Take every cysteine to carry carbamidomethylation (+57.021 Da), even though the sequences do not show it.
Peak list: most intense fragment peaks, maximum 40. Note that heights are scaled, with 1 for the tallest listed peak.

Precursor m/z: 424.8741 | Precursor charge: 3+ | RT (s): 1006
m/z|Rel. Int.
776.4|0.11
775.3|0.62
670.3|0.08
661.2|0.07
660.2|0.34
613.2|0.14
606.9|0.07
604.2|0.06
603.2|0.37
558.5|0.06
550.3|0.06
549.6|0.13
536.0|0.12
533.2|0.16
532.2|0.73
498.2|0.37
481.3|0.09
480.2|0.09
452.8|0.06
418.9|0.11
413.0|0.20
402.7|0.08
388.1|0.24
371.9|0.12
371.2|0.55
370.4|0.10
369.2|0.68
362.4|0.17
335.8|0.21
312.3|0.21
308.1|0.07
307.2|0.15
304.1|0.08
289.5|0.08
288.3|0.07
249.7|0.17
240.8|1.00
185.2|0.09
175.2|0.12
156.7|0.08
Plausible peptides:
- FRLDAGDEGHR | 0.99
Chemical formula: C53H81N19O18
Precursor mass error: -0.2 ppm
Matched intensity: 69%
Protein: Methionine--tRNA ligase (metG, A0A2T5IPC9)
Residues: 596-606
Organism: Trichococcus patagoniensis
Residues whose order the peaks leave open: F1-R2, L3-D4
Peak identities:
156.7  y2(2+)
185.2  y3(2+)
249.7  y4(2+)
304.1  b2
307.2  y5(2+)
335.8  y6(2+)
369.2  y3
371.2  y7(2+)
388.1  b7(2+)
418.9  prec-H2O(3+)
452.8  b8(2+)
480.2  y4-H2O
481.3  b9(2+)
498.2  y4
532.2  b4
533.2  b4 iso1
549.6  b10(2+)
603.2  b5
604.2  b5 iso1
613.2  y5
660.2  b6
661.2  b6 iso1
670.3  y6
775.3  b7
776.4  b7 iso1

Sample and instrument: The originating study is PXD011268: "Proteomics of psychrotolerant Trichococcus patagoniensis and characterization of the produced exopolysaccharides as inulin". Derived from Trichococcus patagoniensis. Experimental condition: strain: DSM 18806T; material: cells; treatment: growth at 30 °C; extract: French press lysate, in-gel tryptic digest; fraction: gel slice a. The digesting enzyme was trypsin. How were the spectra acquired? On LTQ Orbitrap, using CID. Low-resolution MS/MS; allow 0.5 m/z on fragment masses.